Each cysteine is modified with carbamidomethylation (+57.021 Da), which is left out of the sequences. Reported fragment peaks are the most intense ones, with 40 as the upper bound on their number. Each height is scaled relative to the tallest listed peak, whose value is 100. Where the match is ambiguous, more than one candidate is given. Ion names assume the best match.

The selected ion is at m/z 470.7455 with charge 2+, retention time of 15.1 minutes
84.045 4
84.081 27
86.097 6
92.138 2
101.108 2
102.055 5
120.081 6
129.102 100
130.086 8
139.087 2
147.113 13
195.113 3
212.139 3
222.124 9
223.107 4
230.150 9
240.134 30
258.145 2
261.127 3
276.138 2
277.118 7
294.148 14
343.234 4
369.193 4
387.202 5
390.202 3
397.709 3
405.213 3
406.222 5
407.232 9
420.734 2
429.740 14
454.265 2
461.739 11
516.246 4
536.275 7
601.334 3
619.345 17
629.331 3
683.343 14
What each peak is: y1 +K (147.113) | y2 +M(ox) (294.148) | y3 +I (407.232) | y4 +E (536.275) | y5 +F (683.343) | y6++ +K (406.222) | b2 +EK (258.145) | b3 +F (405.213) | y1-H2O (129.102) | y1-NH3 (130.086) | y2-H2O (276.138) | y2-NH3 (277.118) | y3-CH4SO (343.234) | y3-NH3 (390.202) | y5-CH4SO (619.345) | y6-NH3++ (397.709) | b2-H2O (240.134) | b3-H2O (387.202) | b4-H2O (516.246) | b5-H2O (629.331) | a1 (102.055) | a2 (230.150) | precursor-H2O++ (461.739) | internal IM(ox) (261.127) | imm. E-H2O (84.045) | imm. K-NH3 (84.081) | imm. L/I (86.097) | imm. K (101.108) | imm. F (120.081)
Proposed sequence: EKFEIM(ox)K - confident, 99%
Precursor error: +3.1 ppm
Cleavages seen: 6 of 6
Observed mass: 939.476 Da
Stretches of unproven order: none

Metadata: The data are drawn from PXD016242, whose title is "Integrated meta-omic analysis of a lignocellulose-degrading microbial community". Conditions of this sample: organism: SEM1b microbial consortium (Ruminiclostridium thermocellum, Coprothermobacter proteolyticus, Methanothermobacter thermautotrophicus and others); material: cells from culture; medium: spruce cellulose medium; time: 23 h. The digest was prepared with trypsin. MS2 spectra: HCD, acquired on Q Exactive.